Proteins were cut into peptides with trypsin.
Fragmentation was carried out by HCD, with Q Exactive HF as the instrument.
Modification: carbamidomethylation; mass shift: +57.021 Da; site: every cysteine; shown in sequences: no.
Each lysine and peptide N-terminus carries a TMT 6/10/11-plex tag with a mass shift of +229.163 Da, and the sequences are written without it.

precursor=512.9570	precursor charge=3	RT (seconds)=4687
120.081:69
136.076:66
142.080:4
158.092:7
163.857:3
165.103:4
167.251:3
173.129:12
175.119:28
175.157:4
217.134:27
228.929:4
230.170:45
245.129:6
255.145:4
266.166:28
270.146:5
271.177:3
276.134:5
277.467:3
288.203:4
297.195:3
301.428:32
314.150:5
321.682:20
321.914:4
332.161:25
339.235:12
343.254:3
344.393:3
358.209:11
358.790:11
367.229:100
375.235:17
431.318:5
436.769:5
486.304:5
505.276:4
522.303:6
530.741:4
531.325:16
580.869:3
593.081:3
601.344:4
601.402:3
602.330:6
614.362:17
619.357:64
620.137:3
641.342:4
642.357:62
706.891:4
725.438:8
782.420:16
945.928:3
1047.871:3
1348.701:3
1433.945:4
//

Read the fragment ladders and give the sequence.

The precursor has m/z 512.9570 and charge 3+, which gives a neutral mass of 1535.849 Da.

The y ions, taken from the C-terminus, build up from water plus a proton (19.018):
y1 175.119: +156.101 = R
y2 288.203: +113.084 = L/I
y3 375.235: +87.032 = S
y4 522.303: +147.068 = F
y5 619.357: +97.054 = P
y6 782.420: +163.063 = Y
Last y -> MH+ (whole peptide): 754.44 = residues left unassigned

b ladder as read from the N-terminus, with a proton (1.007) as the base:
b1 367.229: +366.222 = H with the terminal +229.16
b3 642.357: +275.128 = tentatively F + Q, order unknown

Across the two ladders, b 642.357 to the complement of y 782.420: 113.09 = L/I

Putting the steps together: H<275.128>LYPFSLR. This is not a full sequence. L stands for leucine or isoleucine, which have the same mass.

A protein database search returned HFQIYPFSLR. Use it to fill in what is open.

275.128 Da is FQ, whose residues add up to 275.127.
Its calculated mass is 1535.845 Da, and the precursor gives 1535.849.

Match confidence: confident, 99%
Peak assignments:
immonium F: 120.08
immonium Y: 136.08
y1-NH3: 158.09
y1: 175.12
int PF-CO: 217.13
whole tag: 230.17
int PF: 245.13
y2-NH3: 271.18
int FQ: 276.13
y2: 288.20
int PFS-H2O: 314.15
b3²⁺: 321.68
int PFS: 332.16
a1: 339.24
y3-NH3: 358.21
b1: 367.23
y3: 375.24
a2: 486.30
y4-NH3: 505.28
y4: 522.30
y5-H2O: 601.34
y5-NH3: 602.33
a3: 614.36
y5: 619.36
b3: 642.36
y6: 782.42